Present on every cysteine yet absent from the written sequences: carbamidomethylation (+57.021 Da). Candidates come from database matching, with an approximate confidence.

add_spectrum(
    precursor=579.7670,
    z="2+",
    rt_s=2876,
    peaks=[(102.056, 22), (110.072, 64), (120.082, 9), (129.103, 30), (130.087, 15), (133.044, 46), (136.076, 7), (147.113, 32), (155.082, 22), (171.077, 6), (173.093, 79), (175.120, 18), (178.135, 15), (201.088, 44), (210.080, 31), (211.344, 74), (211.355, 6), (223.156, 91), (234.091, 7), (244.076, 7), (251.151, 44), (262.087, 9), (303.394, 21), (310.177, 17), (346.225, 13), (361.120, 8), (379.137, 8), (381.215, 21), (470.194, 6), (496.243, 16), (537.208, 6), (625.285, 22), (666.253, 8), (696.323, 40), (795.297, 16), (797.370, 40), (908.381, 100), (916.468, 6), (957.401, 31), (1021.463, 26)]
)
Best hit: HILEESCDR [0.99]
Theoretical neutral mass: 1157.5135 Da
Matched intensity: 42%
Bond coverage: 6 of 8
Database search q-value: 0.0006
Protein match: BcDNA.GH08312 (Sap-r, Q9Y125)
Location: 691-699
Neutral mass: 1157.519 Da
Residues the ladder does not order: S6-D8
Assigned peaks: 102.056 -> imm(E), 110.072 -> imm(H), 133.044 -> imm(C(cam)), 175.120 -> y1+, 223.156 -> a2+, 251.151 -> b2+, 346.225 -> b3-H2O+, 537.208 -> y4+, 666.253 -> y5+, 795.297 -> y6+, 908.381 -> y7+, 1021.463 -> y8+
Likely also present: AECTAEDAYK, 2+, precursor 579.25. Ions: 147.113 -> y1+, 201.088 -> b2+, 310.177 -> y2+, 361.120 -> b3+, 381.215 -> y3+, 496.243 -> y4+, 625.285 -> y5+, 696.323 -> y6+, 797.370 -> y7+, 957.401 -> y8+

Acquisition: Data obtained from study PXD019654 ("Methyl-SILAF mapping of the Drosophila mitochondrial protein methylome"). Sample from Drosophila melanogaster. Digestion of the proteins employed trypsin. The spectra were recorded with HCD fragmentation.